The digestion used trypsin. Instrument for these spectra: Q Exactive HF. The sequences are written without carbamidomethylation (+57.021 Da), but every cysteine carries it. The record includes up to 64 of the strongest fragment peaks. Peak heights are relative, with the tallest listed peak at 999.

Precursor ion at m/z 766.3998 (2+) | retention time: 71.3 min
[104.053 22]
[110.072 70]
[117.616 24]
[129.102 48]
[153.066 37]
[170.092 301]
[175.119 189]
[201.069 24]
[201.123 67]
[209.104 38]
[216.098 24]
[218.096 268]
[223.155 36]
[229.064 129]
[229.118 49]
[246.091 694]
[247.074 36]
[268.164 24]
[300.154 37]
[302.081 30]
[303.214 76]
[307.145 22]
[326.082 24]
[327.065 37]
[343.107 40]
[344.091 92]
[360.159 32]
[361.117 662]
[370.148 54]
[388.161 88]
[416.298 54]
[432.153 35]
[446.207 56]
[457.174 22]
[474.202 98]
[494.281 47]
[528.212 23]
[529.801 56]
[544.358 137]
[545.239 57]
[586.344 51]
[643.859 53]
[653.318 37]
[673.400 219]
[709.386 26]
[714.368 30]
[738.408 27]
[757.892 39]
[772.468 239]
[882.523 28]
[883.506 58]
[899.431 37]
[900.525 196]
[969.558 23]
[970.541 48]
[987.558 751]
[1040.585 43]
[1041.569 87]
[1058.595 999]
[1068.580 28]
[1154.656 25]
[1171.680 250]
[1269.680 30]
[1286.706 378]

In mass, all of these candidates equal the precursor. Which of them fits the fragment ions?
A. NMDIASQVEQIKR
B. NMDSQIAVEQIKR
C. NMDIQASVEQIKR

A
Counting the matched b and y ions gives 19 for A, 13 for B and 16 for C.

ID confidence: 0.99
Interpreted peaks: 175.119 y1, 303.214 y2, 416.298 y3, 544.358 y4, 673.400 y5, 772.468 y6, 900.525 y7, 987.558 y8, 494.281 y8^2+, 1058.595 y9, 529.801 y9^2+, 1171.680 y10, 586.344 y10^2+, 1286.706 y11, 643.859 y11^2+, 246.091 b2, 361.117 b3, 474.202 b4, 545.239 b5, 882.523 y7-18, 883.506 y7-17, 970.541 y8-17, 1040.585 y9-18, 1041.569 y9-17, 1154.656 y10-17, 1269.680 y11-17, 229.064 b2-17, 343.107 b3-18, 344.091 b3-17, 457.174 b4-17, 528.212 b5-17, 218.096 a2, 446.207 a4, 757.892 parent-17^2+, 201.123 int DI-28, 216.098 int SQ, 229.118 int DI, 247.074 int MD, 300.154 int DIA, 360.159 int MDI, 104.053 imm M